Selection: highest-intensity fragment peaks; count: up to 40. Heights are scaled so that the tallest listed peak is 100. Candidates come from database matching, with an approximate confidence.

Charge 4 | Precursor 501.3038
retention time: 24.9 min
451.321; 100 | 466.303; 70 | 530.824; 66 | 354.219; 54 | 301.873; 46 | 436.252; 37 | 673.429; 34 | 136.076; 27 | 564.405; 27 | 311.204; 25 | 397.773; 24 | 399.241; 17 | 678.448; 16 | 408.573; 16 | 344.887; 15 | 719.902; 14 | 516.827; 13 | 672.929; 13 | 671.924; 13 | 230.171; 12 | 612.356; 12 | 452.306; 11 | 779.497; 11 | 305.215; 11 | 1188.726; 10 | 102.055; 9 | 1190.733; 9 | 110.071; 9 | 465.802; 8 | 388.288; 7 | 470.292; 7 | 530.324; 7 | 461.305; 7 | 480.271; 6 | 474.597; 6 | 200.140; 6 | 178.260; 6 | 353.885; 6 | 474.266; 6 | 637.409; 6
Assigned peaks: 451.321 [y1 +K(tmtpro)] | 564.405 [y2 +I] | 678.448 [y3 +N] | 779.497 [y4 +T] | 397.773 [b2^2 +(tmtpro)-K(tmtpro)G] | 466.303 [b3^2 +H] | 311.204 [b3^3] | 530.824 [b4^2 +E] | 354.219 [b4^3] | 612.356 [b5^2 +Y] | 408.573 [b5^3] | 719.902 [b7^2 +TN] | 480.271 [b7^3] | 102.055 [immonium E] | 110.071 [immonium H] | 136.076 [immonium Y] | 305.215 [intact tag]
Peptide candidates:
#1 (tmtpro)-K(tmtpro)GHEYTNIK(tmtpro)	confident
Modified residues: a TMTpro tag on the N-terminus, a TMTpro tag on K1 and a TMTpro tag on K9
Mass error: +1.6 ppm
Share of listed intensity explained: 62%
Cleavages seen: 7 of 8
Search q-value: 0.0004
Source protein: Tyrosine-protein phosphatase non-receptor type 11 (Ptpn11, P35235)
Location: 538-546
Taxon: Mus musculus
Measured neutral mass: 2001.186 Da

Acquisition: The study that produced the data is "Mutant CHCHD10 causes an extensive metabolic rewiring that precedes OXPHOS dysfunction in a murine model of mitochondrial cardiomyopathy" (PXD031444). The biological source of the sample is Mus musculus. Experimental condition: material: heart. Protein cleavage by trypsin. MS instrument: Orbitrap Fusion Lumos | fragmentation: HCD.